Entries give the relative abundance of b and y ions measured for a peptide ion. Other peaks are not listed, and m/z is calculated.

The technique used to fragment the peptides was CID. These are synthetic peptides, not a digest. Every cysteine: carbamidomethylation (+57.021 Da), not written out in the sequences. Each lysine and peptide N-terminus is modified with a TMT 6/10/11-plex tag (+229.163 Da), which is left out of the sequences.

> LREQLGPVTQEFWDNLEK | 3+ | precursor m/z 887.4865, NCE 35
1) m/z 314.703, i 2, ann b3^2
2) m/z 343.254, i 12, ann b1
3) m/z 366.726, i 8, ann y4^2
4) m/z 376.276, i 35, ann y1
5) m/z 378.732, i 2, ann b4^2
6) m/z 424.240, i 3, ann y5^2
7) m/z 435.274, i 3, ann b5^2
8) m/z 463.785, i 3, ann b6^2
9) m/z 499.355, i 3, ann b2
10) m/z 505.318, i 27, ann y2
11) m/z 512.311, i 7, ann b7^2
12) m/z 561.845, i 10, ann b8^2
13) m/z 590.814, i 11, ann y7^2
14) m/z 612.369, i 15, ann b9^2
15) m/z 618.402, i 15, ann y3
16) m/z 628.398, i 8, ann b3
17) m/z 655.335, i 2, ann y8^2
18) m/z 676.398, i 30, ann b10^2
19) m/z 719.364, i 2, ann y9^2
20) m/z 732.445, i 69, ann y4
21) m/z 740.920, i 92, ann b11^2
22) m/z 756.457, i 10, ann b4
23) m/z 769.888, i 8, ann y10^2
24) m/z 814.454, i 65, ann b12^2
25) m/z 819.422, i 5, ann y11^2
26) m/z 847.472, i 60, ann y5
27) m/z 869.541, i 41, ann b5
28) m/z 896.459, i 2, ann y13^2
29) m/z 907.494, i 17, ann b13^2
30) m/z 926.562, i 10, ann b6
31) m/z 953.001, i 2, ann y14^2
32) m/z 965.007, i 100, ann b14^2
33) m/z 1017.031, i 10, ann y15^2
34) m/z 1022.029, i 38, ann b15^2
35) m/z 1023.615, i 11, ann b7
36) m/z 1033.552, i 36, ann y6
37) m/z 1078.571, i 26, ann b16^2
38) m/z 1081.552, i 4, ann y16^2
39) m/z 1122.683, i 13, ann b8
40) m/z 1143.092, i 12, ann b17^2
41) m/z 1159.603, i 5, ann y17^2
42) m/z 1180.620, i 30, ann y7
43) m/z 1223.731, i 6, ann b9
44) m/z 1309.663, i 10, ann y8
45) m/z 1351.790, i 5, ann b10
46) m/z 1437.721, i 3, ann y9
47) m/z 1480.832, i 6, ann b11
48) m/z 1538.769, i 3, ann y10
49) m/z 1627.901, i 6, ann b12

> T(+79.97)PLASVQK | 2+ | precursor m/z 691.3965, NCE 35
1) m/z 376.276, i 5, ann y1
2) m/z 411.184, i 48, ann b1
3) m/z 486.308, i 1, ann y7^2
4) m/z 504.334, i 10, ann y2
5) m/z 603.403, i 4, ann y3
6) m/z 621.321, i 6, ann b3
7) m/z 761.472, i 8, ann y5
8) m/z 971.609, i 100, ann y7
9) m/z 1006.517, i 2, ann b7

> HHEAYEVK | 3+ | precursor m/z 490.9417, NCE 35
1) m/z 238.176, i 2, ann y2^2
2) m/z 252.648, i 11, ann b2^2
3) m/z 317.169, i 41, ann b3^2
4) m/z 352.688, i 100, ann b4^2
5) m/z 367.229, i 15, ann b1
6) m/z 376.276, i 56, ann y1
7) m/z 384.229, i 5, ann y4^2
8) m/z 419.747, i 2, ann y5^2
9) m/z 434.219, i 49, ann b5^2
10) m/z 475.344, i 68, ann y2
11) m/z 498.740, i 51, ann b6^2
12) m/z 504.288, i 13, ann b2
13) m/z 548.275, i 31, ann b7^2
14) m/z 552.798, i 5, ann y7^2
15) m/z 604.387, i 36, ann y3
16) m/z 633.331, i 7, ann b3
17) m/z 704.368, i 10, ann b4
18) m/z 767.450, i 23, ann y4
19) m/z 838.487, i 14, ann y5
20) m/z 867.431, i 3, ann b5
21) m/z 967.530, i 1, ann y6

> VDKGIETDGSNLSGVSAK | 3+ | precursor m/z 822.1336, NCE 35
1) m/z 329.239, i 5, ann b1
2) m/z 376.276, i 19, ann y1
3) m/z 389.237, i 2, ann y6^2
4) m/z 429.776, i 4, ann b4^2
5) m/z 444.266, i 21, ann b2
6) m/z 447.313, i 17, ann y2
7) m/z 486.318, i 12, ann b5^2
8) m/z 534.345, i 57, ann y3
9) m/z 550.839, i 27, ann b6^2
10) m/z 601.363, i 5, ann b7^2
11) m/z 632.341, i 2, ann y11^2
12) m/z 633.413, i 22, ann y4
13) m/z 658.877, i 100, ann b8^2
14) m/z 682.865, i 2, ann y12^2
15) m/z 687.387, i 14, ann b9^2
16) m/z 690.435, i 38, ann y5
17) m/z 730.904, i 16, ann b10^2
18) m/z 747.386, i 5, ann y13^2
19) m/z 777.467, i 59, ann y6
20) m/z 787.925, i 72, ann b11^2
21) m/z 801.523, i 33, ann b3
22) m/z 803.928, i 30, ann y14^2
23) m/z 844.467, i 56, ann b12^2
24) m/z 858.545, i 4, ann b4
25) m/z 887.983, i 19, ann b13^2
26) m/z 890.551, i 9, ann y7
27) m/z 916.494, i 25, ann b14^2
28) m/z 966.028, i 57, ann b15^2
29) m/z 971.629, i 5, ann b5
30) m/z 1004.594, i 7, ann y8
31) m/z 1009.544, i 16, ann b16^2
32) m/z 1011.068, i 32, ann y16^2
33) m/z 1045.062, i 11, ann b17^2
34) m/z 1068.581, i 9, ann y17^2
35) m/z 1091.626, i 4, ann y9
36) m/z 1100.672, i 5, ann b6
37) m/z 1148.647, i 37, ann y10
38) m/z 1201.719, i 2, ann b7
39) m/z 1263.674, i 2, ann y11
40) m/z 1316.746, i 4, ann b8
41) m/z 1364.722, i 5, ann y12
42) m/z 1574.843, i 1, ann b11

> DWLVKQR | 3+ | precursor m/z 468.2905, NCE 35
1) m/z 175.119, i 8, ann y1
2) m/z 303.178, i 1, ann y2
3) m/z 330.721, i 2, ann y3^2
4) m/z 345.197, i 31, ann b1
5) m/z 380.256, i 3, ann y4^2
6) m/z 436.798, i 4, ann y5^2
7) m/z 529.837, i 100, ann y6^2
8) m/z 531.276, i 10, ann b2
9) m/z 550.847, i 29, ann b5^2
10) m/z 614.876, i 53, ann b6^2
11) m/z 644.361, i 19, ann b3
12) m/z 660.435, i 2, ann y3
13) m/z 743.429, i 5, ann b4
14) m/z 759.504, i 1, ann y4

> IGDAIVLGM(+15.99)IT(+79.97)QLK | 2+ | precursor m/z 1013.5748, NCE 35
1) m/z 343.254, i 7, ann b1
2) m/z 376.276, i 32, ann y1
3) m/z 400.276, i 4, ann b2
4) m/z 489.360, i 17, ann y2
5) m/z 515.303, i 100, ann b3
6) m/z 558.290, i 2, ann y7^2
7) m/z 586.340, i 27, ann b4
8) m/z 614.832, i 3, ann y8^2
9) m/z 617.418, i 40, ann y3
10) m/z 664.367, i 1, ann y9^2
11) m/z 699.424, i 44, ann b5
12) m/z 720.909, i 2, ann y10^2
13) m/z 798.492, i 63, ann b6
14) m/z 813.941, i 11, ann y12^2
15) m/z 911.576, i 82, ann b7
16) m/z 968.598, i 27, ann b8
17) m/z 1058.552, i 5, ann y6
18) m/z 1115.633, i 37, ann b9
19) m/z 1228.717, i 27, ann b10
20) m/z 1327.726, i 15, ann y9
21) m/z 1440.810, i 9, ann y10
22) m/z 1511.847, i 28, ann y11
23) m/z 1537.790, i 2, ann b12
24) m/z 1626.874, i 1, ann y12
25) m/z 1650.874, i 9, ann b13
26) m/z 1683.895, i 6, ann y13

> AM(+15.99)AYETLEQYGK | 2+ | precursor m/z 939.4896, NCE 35
1) m/z 433.297, i 67, ann y2
2) m/z 596.361, i 67, ann y3
3) m/z 724.419, i 67, ann y4
4) m/z 811.386, i 33, ann b5
5) m/z 853.462, i 67, ann y5
6) m/z 966.546, i 33, ann y6
7) m/z 1067.593, i 100, ann y7
8) m/z 1154.560, i 33, ann b8
9) m/z 1196.636, i 33, ann y8
10) m/z 1359.699, i 33, ann y9

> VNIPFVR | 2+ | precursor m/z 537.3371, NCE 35
1) m/z 175.119, i 31, ann y1
2) m/z 274.187, i 4, ann y2
3) m/z 329.239, i 24, ann b1
4) m/z 421.256, i 2, ann y3
5) m/z 443.282, i 47, ann b2
6) m/z 518.309, i 40, ann y4
7) m/z 556.366, i 100, ann b3
8) m/z 631.393, i 15, ann y5
9) m/z 653.418, i 3, ann b4
10) m/z 745.436, i 70, ann y6
11) m/z 800.487, i 85, ann b5
12) m/z 899.555, i 61, ann b6

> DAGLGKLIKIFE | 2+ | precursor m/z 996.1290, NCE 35
1) m/z 345.197, i 7, ann b1
2) m/z 416.234, i 2, ann b2
3) m/z 473.256, i 4, ann b3
4) m/z 500.813, i 1, ann b6^2
5) m/z 557.355, i 2, ann b7^2
6) m/z 586.340, i 4, ann b4
7) m/z 613.897, i 3, ann b8^2
8) m/z 643.361, i 2, ann b5
9) m/z 674.952, i 2, ann y7^2
10) m/z 703.463, i 6, ann y8^2
11) m/z 760.005, i 5, ann y9^2
12) m/z 765.471, i 22, ann y4
13) m/z 788.516, i 5, ann y10^2
14) m/z 792.526, i 100, ann b9^2
15) m/z 824.034, i 78, ann y11^2
16) m/z 849.068, i 79, ann b10^2
17) m/z 878.555, i 9, ann y5
18) m/z 922.602, i 32, ann b11^2
19) m/z 1000.619, i 6, ann b6
20) m/z 1113.703, i 14, ann b7
21) m/z 1226.787, i 16, ann b8
22) m/z 1348.897, i 2, ann y7
23) m/z 1405.918, i 7, ann y8
24) m/z 1519.002, i 2, ann y9
25) m/z 1576.024, i 3, ann y10
26) m/z 1647.061, i 5, ann y11

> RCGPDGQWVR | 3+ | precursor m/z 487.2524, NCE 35
1) m/z 175.119, i 12, ann y1
2) m/z 230.637, i 4, ann y3^2
3) m/z 274.187, i 4, ann y2
4) m/z 302.165, i 2, ann b3^2
5) m/z 350.692, i 2, ann b4^2
6) m/z 386.271, i 2, ann b1
7) m/z 408.205, i 100, ann b5^2
8) m/z 429.217, i 2, ann y7^2
9) m/z 436.716, i 5, ann b6^2
10) m/z 457.728, i 20, ann y8^2
11) m/z 460.267, i 14, ann y3
12) m/z 500.745, i 8, ann b7^2
13) m/z 537.743, i 2, ann y9^2
14) m/z 588.325, i 5, ann y4
15) m/z 593.785, i 24, ann b8^2
16) m/z 643.319, i 24, ann b9^2
17) m/z 645.347, i 39, ann y5
18) m/z 700.376, i 3, ann b4
19) m/z 760.374, i 1, ann y6
20) m/z 815.403, i 2, ann b5
21) m/z 914.448, i 1, ann y8

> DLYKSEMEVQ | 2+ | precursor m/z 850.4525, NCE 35
1) m/z 345.197, i 10, ann b1
2) m/z 458.281, i 4, ann b2
3) m/z 533.321, i 5, ann b5^2
4) m/z 597.842, i 29, ann b6^2
5) m/z 621.345, i 5, ann b3
6) m/z 621.815, i 2, ann y8^2
7) m/z 635.271, i 1, ann y5
8) m/z 663.362, i 24, ann b7^2
9) m/z 722.303, i 1, ann y6
10) m/z 727.884, i 100, ann b8^2
11) m/z 777.418, i 99, ann b9^2
12) m/z 978.602, i 4, ann b4
13) m/z 1065.635, i 1, ann b5
14) m/z 1079.560, i 5, ann y7
15) m/z 1194.677, i 4, ann b6
16) m/z 1242.624, i 3, ann y8
17) m/z 1325.718, i 2, ann b7
18) m/z 1355.708, i 7, ann y9
19) m/z 1454.760, i 3, ann b8